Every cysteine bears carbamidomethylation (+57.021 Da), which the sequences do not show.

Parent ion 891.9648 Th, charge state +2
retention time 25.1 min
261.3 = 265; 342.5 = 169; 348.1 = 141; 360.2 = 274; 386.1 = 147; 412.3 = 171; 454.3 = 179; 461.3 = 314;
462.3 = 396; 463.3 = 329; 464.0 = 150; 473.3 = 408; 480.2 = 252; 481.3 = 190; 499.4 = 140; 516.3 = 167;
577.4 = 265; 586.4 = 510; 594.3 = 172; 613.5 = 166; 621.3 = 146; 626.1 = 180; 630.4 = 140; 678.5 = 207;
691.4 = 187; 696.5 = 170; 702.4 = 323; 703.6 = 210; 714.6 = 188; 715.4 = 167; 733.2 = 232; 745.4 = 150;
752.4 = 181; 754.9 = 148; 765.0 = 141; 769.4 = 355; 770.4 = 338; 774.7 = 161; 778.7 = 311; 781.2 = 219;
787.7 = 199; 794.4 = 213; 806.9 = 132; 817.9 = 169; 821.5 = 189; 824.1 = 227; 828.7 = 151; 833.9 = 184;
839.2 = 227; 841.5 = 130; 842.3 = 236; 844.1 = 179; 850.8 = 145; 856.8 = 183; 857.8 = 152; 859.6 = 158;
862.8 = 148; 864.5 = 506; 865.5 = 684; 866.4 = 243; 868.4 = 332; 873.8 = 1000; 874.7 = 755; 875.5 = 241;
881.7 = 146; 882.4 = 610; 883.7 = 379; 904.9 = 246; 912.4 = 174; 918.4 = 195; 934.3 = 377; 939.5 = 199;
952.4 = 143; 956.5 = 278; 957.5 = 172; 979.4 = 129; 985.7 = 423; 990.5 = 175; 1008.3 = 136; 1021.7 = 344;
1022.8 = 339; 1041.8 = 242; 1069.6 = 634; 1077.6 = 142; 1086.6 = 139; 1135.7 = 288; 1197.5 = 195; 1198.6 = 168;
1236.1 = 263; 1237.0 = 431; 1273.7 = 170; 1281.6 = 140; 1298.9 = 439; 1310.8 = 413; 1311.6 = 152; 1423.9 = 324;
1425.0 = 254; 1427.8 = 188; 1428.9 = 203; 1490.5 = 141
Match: GAVQEYNGHLQLIANR
Chance of being right: 0.99
Modifications: none
Mass error: -1.3 ppm
Matched intensity: 25%
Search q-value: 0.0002
Precursor neutral mass: 1781.915 Da
Order taken from the database: G1-V3, G8-H9, A14-R16
Annotation: y3 = 360.2, y4 = 473.3, y5 = 586.4, b6-H2O = 630.4, y6-H2O = 696.5, y6 = 714.6, b7-NH3 = 745.4, y13²⁺ = 778.7, b9-NH3 = 939.5, b9 = 956.5, b9 M+1 = 957.5, y9 = 1021.7, b10 = 1069.6, y10 = 1135.7, b11 = 1197.5, b11 M+1 = 1198.6, y11 = 1298.9, b12 = 1310.8, b12 M+1 = 1311.6, b13 = 1423.9, b13 M+1 = 1425.0, y12 = 1427.8, y12 M+1 = 1428.9

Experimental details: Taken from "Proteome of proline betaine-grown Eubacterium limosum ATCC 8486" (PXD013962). The sample under study is from Eubacterium limosum. Sample details: strain: ATCC 8486; material: cells; medium: defined medium with 50 mM proline betaine; treatment: growth substrate proline betaine. Protein cleavage by trypsin. MS/MS acquired on Orbitrap Fusion. MS2 resolution: low (0.5 m/z tolerance).